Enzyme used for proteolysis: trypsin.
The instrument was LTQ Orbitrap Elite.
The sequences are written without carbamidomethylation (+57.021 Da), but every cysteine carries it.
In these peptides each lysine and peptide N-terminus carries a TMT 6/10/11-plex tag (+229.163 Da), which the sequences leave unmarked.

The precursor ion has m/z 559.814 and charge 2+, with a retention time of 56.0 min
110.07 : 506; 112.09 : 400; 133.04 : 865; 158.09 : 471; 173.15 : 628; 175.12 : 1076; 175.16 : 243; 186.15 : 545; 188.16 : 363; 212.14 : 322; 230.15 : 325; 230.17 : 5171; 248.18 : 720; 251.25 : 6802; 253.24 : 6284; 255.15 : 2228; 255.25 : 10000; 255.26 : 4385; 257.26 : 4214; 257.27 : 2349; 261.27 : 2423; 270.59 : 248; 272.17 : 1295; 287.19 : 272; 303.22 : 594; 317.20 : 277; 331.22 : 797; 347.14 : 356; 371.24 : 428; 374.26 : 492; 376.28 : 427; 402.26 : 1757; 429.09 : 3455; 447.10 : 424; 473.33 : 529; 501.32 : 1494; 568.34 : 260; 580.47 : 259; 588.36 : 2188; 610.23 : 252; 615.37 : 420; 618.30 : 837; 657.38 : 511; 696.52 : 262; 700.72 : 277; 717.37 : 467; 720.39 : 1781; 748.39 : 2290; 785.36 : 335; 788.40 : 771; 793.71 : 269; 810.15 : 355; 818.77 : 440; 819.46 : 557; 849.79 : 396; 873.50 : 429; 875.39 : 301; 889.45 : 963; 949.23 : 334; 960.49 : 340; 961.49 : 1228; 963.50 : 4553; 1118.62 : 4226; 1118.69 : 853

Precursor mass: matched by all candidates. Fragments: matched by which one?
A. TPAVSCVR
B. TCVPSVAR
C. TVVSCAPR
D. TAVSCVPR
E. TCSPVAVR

Candidate D. Matching the b and y ions to the spectrum gives 3 for A, 3 for B, 4 for C, 11 for D and 3 for E.

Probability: 99%
What each peak is:
175.12  y1
272.17  y2
371.24  y3
618.30  y5
717.37  y6
788.40  y7
331.22  b1
402.26  b2
501.32  b3
588.36  b4
748.39  b5
158.09  y1-17
255.15  y2-17
303.22  a1
374.26  a2
473.33  a3
720.39  a5
1118.62  precursor
112.09  imm. R-17
133.04  imm. C(cam)
230.17  tag ion